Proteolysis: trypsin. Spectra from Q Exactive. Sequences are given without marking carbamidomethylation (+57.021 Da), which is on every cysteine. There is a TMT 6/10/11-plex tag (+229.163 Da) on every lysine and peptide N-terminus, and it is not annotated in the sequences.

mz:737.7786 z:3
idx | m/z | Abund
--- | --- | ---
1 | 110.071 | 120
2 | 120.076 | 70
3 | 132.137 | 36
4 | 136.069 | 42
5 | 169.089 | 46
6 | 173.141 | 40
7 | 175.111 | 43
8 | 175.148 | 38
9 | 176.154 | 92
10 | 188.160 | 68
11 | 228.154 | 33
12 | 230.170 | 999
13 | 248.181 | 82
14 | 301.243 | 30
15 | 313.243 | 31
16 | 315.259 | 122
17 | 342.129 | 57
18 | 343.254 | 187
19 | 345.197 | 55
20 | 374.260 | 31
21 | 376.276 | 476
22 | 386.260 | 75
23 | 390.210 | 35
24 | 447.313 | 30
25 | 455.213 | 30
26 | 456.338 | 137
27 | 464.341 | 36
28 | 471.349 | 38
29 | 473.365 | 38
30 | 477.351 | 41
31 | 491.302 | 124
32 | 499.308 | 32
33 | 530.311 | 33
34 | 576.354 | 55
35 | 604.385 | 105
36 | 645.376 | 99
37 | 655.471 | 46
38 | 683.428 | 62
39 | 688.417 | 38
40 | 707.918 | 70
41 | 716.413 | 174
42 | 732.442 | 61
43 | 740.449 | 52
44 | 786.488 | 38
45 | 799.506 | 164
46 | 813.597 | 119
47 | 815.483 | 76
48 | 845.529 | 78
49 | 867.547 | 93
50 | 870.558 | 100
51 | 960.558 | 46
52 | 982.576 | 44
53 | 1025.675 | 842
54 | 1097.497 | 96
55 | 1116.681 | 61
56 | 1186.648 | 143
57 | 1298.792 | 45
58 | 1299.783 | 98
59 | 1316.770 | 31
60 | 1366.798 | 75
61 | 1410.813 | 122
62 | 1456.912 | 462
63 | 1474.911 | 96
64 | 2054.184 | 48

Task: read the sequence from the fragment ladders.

The 3+ precursor at m/z 737.7786 corresponds to a neutral mass of 2210.314 Da.

y ladder from the C-terminus, baseline water + proton = 19.018:
y1 376.276: +357.258 = K(+229.16)
y2 491.302: +115.026 = D
y3 604.385: +113.083 = L/I
y4 732.442: +128.057 = Q
y5 845.529: +113.087 = L/I
y6 960.558: +115.029 = D
y8 1186.648: +226.090 = perhaps E + P (order unknown)
Remainder from the last y ion to MH+: 1024.67 = unidentified residues

Starting from a proton (1.007), the b series reads from the N-terminus:
b1 343.254: +342.247 = L/I with the terminal +229.16
b2 456.338: +113.084 = L/I
b3 813.597: +357.259 = K(+229.16)
b5 1025.675: +212.078 = perhaps D + P (order unknown)
b? 1366.798: +341.123 = unidentified residues

So far the sequence reads LLK[212.078][226.090]DLQLDK, with masses in place of the unread parts. L is written for L/I.

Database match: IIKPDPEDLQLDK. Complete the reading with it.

PD accounts for the 212.078 gap (calc. 212.080).
PE accounts for the 226.090 gap (calc. 226.095).
Peptide mass: 2210.313 Da (calculated).

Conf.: 99%
Fragment ions: cleaved tag (230.17), b5 (1025.68), y1 (376.28), b1 (343.25), y8 (1186.65), b2 (456.34), y2 (491.30), a1 (315.26), b3 (813.60), y3 (604.39), y5 (845.53), b8 (1366.80), IKPD internal (683.43), y4 (732.44), DPE internal (342.13), b9++ (740.45), y6 (960.56), b4-NH3++ (447.31), PEDL internal (455.21)